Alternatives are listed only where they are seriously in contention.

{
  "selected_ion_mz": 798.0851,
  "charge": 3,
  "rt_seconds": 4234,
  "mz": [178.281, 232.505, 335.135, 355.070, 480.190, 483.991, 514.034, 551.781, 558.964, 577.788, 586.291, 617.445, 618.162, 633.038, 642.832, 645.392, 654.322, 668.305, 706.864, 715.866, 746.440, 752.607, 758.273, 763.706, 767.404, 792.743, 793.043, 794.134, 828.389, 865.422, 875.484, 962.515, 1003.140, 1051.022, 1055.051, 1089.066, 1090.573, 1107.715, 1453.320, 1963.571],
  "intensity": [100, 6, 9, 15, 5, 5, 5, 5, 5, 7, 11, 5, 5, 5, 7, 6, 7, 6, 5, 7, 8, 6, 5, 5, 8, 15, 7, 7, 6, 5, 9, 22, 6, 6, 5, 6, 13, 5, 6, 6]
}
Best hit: RDPDGLISFTSLQSETGQSLLK
Assignment confidence: 90%
Modified residues: none
Elemental formula: C103H170N28O37
Error: +2.2 ppm
Bond coverage: 8 of 21
Protein's organism: Bacillus subtilis
Measured neutral mass: 2391.233 Da
Order not fixed by the main ion series: R1-L6, S8-T10, S11-L12, G17-K22
Ion assignments:
645.39 y6
746.44 y7
875.48 y8
962.52 y9
1090.57 y10
654.32 b6
767.40 b7
551.78 b10^2
715.87 b13^2
586.29 b11-H2O^2
642.83 b12-H2O^2
706.86 b13-H2O^2
865.42 b16-H2O^2

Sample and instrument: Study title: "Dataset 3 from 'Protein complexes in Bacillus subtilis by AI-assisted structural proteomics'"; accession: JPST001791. Source organism: Bacillus subtilis subsp. subtilis str. 168. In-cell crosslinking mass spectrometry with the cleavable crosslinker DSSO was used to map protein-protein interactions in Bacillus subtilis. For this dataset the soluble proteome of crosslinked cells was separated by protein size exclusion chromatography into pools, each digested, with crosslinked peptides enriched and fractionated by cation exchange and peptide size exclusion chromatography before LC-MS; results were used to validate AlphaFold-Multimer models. Conditions of this sample: strain: 168; material: cells, soluble proteome; treatment: in-cell crosslinking with DSSO; extract: crosslinked peptides enriched by cation exchange and size exclusion chromatography. Protease for the digest: trypsin. The mass spectrometer was Orbitrap Fusion Lumos.